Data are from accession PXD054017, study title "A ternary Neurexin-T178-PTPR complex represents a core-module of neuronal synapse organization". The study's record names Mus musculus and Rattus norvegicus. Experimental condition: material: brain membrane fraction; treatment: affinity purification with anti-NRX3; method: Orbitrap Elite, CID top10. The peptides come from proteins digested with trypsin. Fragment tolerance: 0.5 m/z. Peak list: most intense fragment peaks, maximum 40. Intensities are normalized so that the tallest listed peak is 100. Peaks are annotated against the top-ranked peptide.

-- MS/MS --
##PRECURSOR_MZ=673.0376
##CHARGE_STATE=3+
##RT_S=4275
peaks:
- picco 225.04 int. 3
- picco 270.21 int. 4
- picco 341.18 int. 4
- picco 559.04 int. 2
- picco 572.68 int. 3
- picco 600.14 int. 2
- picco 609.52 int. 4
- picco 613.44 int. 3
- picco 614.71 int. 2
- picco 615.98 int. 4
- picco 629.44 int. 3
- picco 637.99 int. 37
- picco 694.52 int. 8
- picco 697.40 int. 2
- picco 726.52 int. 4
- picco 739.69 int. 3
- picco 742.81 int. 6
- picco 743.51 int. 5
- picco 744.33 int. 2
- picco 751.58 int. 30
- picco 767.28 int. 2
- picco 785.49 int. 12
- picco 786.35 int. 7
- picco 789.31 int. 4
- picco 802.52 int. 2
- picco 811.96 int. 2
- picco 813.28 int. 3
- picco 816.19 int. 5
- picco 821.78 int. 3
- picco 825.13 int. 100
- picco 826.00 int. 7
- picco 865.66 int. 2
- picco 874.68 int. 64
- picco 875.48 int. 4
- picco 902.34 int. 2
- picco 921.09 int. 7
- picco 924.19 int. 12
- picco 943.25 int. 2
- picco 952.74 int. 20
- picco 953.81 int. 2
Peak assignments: 789.31 y6, 609.52 y10++, 637.99 y11++, 694.52 y12++, 751.58 y13++, 825.13 y14++, 874.68 y15++, 924.19 y16++, 952.74 y17++, 270.21 b3, 743.51 b7, 613.44 b6-NH3, 726.52 b7-NH3, 744.33 b7 13C
Best candidate: IGVVFNIGTVDIS[+27.9949]IKEER
Reliability: moderate, 80%
Measured neutral mass: 2016.091 Da